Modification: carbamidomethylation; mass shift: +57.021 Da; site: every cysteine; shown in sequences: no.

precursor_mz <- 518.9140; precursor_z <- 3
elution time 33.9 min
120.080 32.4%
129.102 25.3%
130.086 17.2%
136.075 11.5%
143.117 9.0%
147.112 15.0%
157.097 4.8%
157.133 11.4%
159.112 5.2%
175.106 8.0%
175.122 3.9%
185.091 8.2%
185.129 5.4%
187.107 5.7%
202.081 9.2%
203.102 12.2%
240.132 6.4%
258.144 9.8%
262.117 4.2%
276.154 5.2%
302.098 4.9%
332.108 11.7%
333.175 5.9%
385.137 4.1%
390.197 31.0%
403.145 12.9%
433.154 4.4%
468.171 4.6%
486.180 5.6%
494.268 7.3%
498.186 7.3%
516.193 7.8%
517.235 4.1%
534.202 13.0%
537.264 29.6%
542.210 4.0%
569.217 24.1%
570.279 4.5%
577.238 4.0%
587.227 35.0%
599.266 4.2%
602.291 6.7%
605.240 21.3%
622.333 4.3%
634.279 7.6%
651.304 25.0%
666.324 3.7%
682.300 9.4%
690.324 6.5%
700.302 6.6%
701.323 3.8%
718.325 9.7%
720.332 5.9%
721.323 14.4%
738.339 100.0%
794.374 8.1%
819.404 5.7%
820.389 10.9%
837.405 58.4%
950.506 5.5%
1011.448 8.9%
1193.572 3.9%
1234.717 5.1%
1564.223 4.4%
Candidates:
  TTTDDAIVSNFGGEK	0.99
Modified residues: none
Error: -0.5 ppm
Share of listed intensity explained: 75%
Bond coverage: 11 of 14
Source protein: Ubiquitin carboxyl-terminal hydrolase 7 (math-33, Q7JKC3)
Protein positions: 475-489
Protein's organism: Caenorhabditis elegans
Peak labels: 120.08 [imm F], 129.10 [y1-H2O], 130.09 [y1-NH3], 147.11 [y1], 157.13 [int. AI-CO], 159.11 [int. VS-CO], 175.11 [a2], 185.09 [b2-H2O], 185.13 [int. AI], 187.11 [int. VS], 202.08 [int. SN], 203.10 [b2], 258.14 [y2-H2O], 262.12 [int. NF], 276.15 [y2], 302.10 [int. DDA], 332.11 [int. TDD], 333.18 [y3], 390.20 [y4], 403.15 [int. TDDA], 433.15 [int. TTDD], 516.19 [b5-H2O], 534.20 [b5], 537.26 [y5], 587.23 [b6-H2O], 605.24 [b6], 634.28 [y6-NH3], 651.30 [y6], 690.32 [a7], 718.33 [b7], 720.33 [y7-H2O], 738.34 [y7], 819.40 [y8-H2O], 820.39 [y8-NH3], 837.41 [y8]

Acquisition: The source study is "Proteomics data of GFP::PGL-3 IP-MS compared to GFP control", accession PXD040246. The specimen is from Caenorhabditis elegans. Sample details: material: embryos; treatment: heat stress (26 °C); extract: GFP-Trap immunoprecipitation. Digestion: trypsin. Acquisition: HCD on Orbitrap Exploris 480.